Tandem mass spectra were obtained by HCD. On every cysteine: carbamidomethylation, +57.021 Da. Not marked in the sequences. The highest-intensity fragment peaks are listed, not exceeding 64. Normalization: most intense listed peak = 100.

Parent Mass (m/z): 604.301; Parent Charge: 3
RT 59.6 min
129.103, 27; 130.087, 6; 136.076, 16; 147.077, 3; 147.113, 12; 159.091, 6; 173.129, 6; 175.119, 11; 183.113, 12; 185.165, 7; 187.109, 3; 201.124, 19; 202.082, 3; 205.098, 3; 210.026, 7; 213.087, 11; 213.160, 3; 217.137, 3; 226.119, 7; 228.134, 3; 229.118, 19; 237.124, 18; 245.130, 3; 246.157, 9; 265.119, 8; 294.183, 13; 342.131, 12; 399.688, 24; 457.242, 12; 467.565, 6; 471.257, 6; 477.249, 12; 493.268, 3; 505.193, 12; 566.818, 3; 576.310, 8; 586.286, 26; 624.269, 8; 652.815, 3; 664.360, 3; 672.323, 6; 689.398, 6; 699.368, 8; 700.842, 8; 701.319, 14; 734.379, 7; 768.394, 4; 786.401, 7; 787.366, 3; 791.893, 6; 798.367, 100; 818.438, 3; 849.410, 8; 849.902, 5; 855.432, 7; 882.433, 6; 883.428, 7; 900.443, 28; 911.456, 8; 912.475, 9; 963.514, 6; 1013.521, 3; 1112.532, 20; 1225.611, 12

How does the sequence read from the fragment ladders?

Precursor: m/z 604.301; charge: 3+; neutral mass: 1809.881 Da.

In the y series, reading runs from the C-terminus and begins at water plus a proton (19.018):
y1 147.113: +128.095 = K
y2 294.183: +147.070 = F
y3 457.242: +163.059 = Y
y5 701.319: +244.077 = a gap consistent with D + E, or M(+15.99) + P
y6 798.367: +97.048 = P
y7 911.456: +113.089 = L/I
y9 1112.532: +201.076 = a gap consistent with N + S
Remainder from the last y ion to MH+: 698.36 = a gap, left open

b fragments, read from the N-terminus, starting with one proton (1.007):
b2 229.118: +228.111 = a gap consistent with D + L/I, or E + V, or M + P
b? 586.286: +357.168 = a gap, left open
b? 699.368: +113.082 = L/I
b? 786.401: +87.033 = S
b? 900.443: +114.042 = N
b? 1013.521: +113.078 = L/I
b? 1225.611: +212.090 = a gap consistent with D + P

Given the precursor mass, the b ion at 1225.611 and the y ion at 701.319 break bonds that are 115.03 apart: D
Given the precursor mass, the b ion at 1225.611 and the y ion at 457.242 break bonds that are 129.04 apart: E

From these steps alone: [gap 228.111][gap 357.168]LSNLPDEYFK. Mass does not tell L from I, so L stands for either.

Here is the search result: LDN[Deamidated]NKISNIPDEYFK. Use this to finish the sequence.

- LD: calculated 228.111, observed 228.111
- N[Deamidated]NK: calculated 357.165, observed 357.168
Total: 1809.878 Da calculated, 1809.881 Da from the precursor.

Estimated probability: 90%
Next best: LDNN[Deamidated]KISNIPDEYFK (5%)
Annotated peaks for the leading candidate: y1-H2O (129.103) | y1-NH3 (130.087) | imm(Y) (136.076) | y1 (147.113) | a2 (201.124) | int. SN (202.082) | int. PD (213.087) | int. NI (228.134) | b2 (229.118) | y2 (294.183) | int. PDE (342.131) | y6^2+ (399.688) | y3 (457.242) | int. N[Deamidated]NKI (471.257) | int. PDEY (505.193) | b5 (586.286) | b6 (699.368) | y5 (701.319) | y12^2+ (734.379) | b7-H2O (768.394) | b7 (786.401) | y13^2+ (791.893) | y6 (798.367) | y14^2+ (849.410) | b8-H2O (882.433) | b8-NH3 (883.428) | b8 (900.443) | y7 (911.456) | b9 (1013.521) | y9 (1112.532) | b11 (1225.611)